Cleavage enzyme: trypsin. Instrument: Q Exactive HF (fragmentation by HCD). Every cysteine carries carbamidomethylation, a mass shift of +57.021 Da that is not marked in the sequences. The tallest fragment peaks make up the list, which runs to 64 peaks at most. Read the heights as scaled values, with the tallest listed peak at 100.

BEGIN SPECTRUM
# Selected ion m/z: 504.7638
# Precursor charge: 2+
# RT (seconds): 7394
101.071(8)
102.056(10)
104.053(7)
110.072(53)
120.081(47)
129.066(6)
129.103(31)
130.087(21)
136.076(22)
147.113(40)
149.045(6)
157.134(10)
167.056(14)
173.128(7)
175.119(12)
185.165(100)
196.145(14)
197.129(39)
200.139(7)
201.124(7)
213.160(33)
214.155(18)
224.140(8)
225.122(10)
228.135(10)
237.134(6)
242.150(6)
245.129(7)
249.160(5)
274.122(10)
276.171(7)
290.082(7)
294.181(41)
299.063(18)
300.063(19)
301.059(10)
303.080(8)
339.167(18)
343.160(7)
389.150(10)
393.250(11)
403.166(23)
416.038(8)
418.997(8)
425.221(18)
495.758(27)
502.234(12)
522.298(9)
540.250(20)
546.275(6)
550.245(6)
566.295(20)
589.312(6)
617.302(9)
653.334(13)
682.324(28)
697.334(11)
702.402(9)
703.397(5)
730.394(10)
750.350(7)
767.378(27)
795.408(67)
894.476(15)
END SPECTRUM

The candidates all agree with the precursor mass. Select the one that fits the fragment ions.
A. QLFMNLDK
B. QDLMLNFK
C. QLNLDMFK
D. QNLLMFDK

C. Match counts for b and y ions: 3 for A, 2 for B, 7 for C and 3 for D.

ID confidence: confident, 99%
Fragment assignments: [(101.071, "a1"), (104.053, "M immonium"), (120.081, "F immonium"), (129.103, "y1-H2O"), (130.087, "y1-NH3"), (147.113, "y1"), (214.155, "a2"), (224.140, "b2-H2O"), (225.122, "b2-NH3"), (242.150, "b2"), (276.171, "y2-H2O"), (294.181, "y2"), (339.167, "b3-NH3"), (343.160, "internal NLD"), (425.221, "y3"), (495.758, "parent-H2O²⁺"), (540.250, "y4"), (566.295, "b5-H2O"), (653.334, "y5"), (697.334, "b6-H2O"), (750.350, "y6-NH3"), (767.378, "y6")]
Probably co-isolated: LVLCEVFK [z=2] - b2 213.160, y3 393.250, y5 682.324, y6 795.408, y7 894.476